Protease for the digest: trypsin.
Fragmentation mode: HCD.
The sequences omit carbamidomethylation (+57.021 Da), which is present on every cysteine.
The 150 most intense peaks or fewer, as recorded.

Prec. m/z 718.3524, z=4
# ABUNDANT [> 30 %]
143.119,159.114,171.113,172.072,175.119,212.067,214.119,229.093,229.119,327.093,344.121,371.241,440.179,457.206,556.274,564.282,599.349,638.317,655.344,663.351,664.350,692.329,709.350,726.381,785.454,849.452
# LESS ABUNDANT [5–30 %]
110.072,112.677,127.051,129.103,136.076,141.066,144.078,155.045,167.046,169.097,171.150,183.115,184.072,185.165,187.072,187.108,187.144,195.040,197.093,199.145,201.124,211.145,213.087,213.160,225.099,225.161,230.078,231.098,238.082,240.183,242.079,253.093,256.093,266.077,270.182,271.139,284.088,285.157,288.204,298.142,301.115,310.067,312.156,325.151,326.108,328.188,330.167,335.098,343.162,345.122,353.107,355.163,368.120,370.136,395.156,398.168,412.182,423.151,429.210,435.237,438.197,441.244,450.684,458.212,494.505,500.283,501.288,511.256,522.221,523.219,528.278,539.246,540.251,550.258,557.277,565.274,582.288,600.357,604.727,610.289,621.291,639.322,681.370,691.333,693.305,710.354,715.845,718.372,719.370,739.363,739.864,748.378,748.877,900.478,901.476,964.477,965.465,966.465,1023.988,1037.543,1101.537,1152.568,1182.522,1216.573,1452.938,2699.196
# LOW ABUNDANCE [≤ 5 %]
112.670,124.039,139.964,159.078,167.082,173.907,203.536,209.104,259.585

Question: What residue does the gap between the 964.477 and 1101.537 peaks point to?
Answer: Between the peaks lies a gap of 137.060, matching histidine (H), for which the residue mass is 137.059.

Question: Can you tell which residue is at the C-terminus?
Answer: R (arginine).

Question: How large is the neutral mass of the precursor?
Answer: Multiplying (m/z − 1.00728) by 4 gives a neutral mass of 2869.380 Da.

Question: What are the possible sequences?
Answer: NNDLVVAVNGESVETLDHDSVVEM(ox)IR
Confidence in the match: 0.99

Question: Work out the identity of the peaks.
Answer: 344.121 is b3, 229.093 is b2, 663.351 is y5, 564.282 is y4, 212.067 is b2-NH3, 709.350 is b7-NH3, 457.206 is b4, 599.349 is y5-CH4SO, 143.119 is int VA-CO, 229.119 is int DL, 175.119 is y1, 171.113 is int VA, 556.274 is b5, 785.454 is y7-CH4SO, 159.114 is int SV-CO, 849.452 is y7, 327.093 is b3-NH3, 214.119 is int VN, 655.344 is b6, 638.317 is b6-NH3, 440.179 is b4-NH3, 726.381 is b7, 664.350 is y5 iso1, 371.241 is y3-CH4SO, 172.072 is int NG, 500.283 is y4-CH4SO, 201.124 is int DL-CO, 343.162 is int NDL, 1037.543 is y9-CH4SO, 1101.537 is y9, 110.072 is immonium H, 253.093 is int DH, 1152.568 is y10-CH4SO, 901.476 is y8-CH4SO iso1, 900.478 is y8-CH4SO, 171.150 is int VV-CO, 435.237 is y3, 270.182 is int VVA, 1216.573 is y10, 187.108 is int SV, 539.246 is b5-NH3, 199.145 is int VV, 285.157 is int AVN, 966.465 is y17++, 288.204 is y2, 345.122 is b3 iso1, 715.845 is y12++, 301.115 is int NGE, 639.322 is b6-NH3 iso1, 326.108 is b3-H2O, 710.354 is b7-NH3 iso1, 964.477 is y8, 328.188 is int DLV, 528.278 is a5, 458.212 is b4 iso1, 600.357 is y5-CH4SO iso1, 540.251 is b5-NH3 iso1, 213.160 is int LV, 187.072 is int GE, 213.087 is int ET-H2O, 557.277 is b5 iso1, 368.120 is int DHD, 501.288 is y4-CH4SO iso1, 231.098 is int ET, 185.165 is int LV-CO, 739.363 is y20+++, 312.156 is int VET-H2O, 230.078 is int ND, 144.078 is int NG-CO, 429.210 is a4, 330.167 is int VET, 169.097 is int SV-H2O, 271.139 is int VNG, 225.099 is int DH-CO, 159.078 is int GE-CO